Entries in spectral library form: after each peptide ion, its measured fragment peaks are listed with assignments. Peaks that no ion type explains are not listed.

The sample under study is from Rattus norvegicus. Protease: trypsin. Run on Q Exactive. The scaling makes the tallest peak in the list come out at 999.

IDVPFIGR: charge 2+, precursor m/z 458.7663
120.08 (72) "imm F";
158.09 (31) "y1-NH3";
175.12 (103) "y1";
201.12 (186) "a2";
217.13 (108) "internal PF-CO";
229.12 (436) "b2";
232.14 (51) "y2";
245.13 (150) "internal PF";
295.17 (112) "y5^2+";
328.19 (42) "y3-NH3";
345.23 (111) "y3";
358.21 (41) "internal PFI";
492.29 (203) "y4";
572.31 (54) "b5";
589.34 (999) "y5";
688.42 (167) "y6";
803.44 (160) "y7"
Confidence: secure, 99%

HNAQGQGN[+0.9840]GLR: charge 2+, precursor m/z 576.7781
158.09 (103) "y1-NH3";
175.12 (538) "y1";
235.08 (218) "b2-NH3";
252.11 (876) "b2";
305.14 (233) "b3-H2O";
323.15 (116) "b3";
345.22 (999) "y3";
451.20 (97) "b4";
460.25 (108) "y4";
517.27 (98) "y5";
702.35 (362) "y7";
813.38 (161) "y8-NH3";
830.41 (116) "y8";
901.45 (605) "y9";
1015.49 (560) "y10"
Confidence: secure, 99%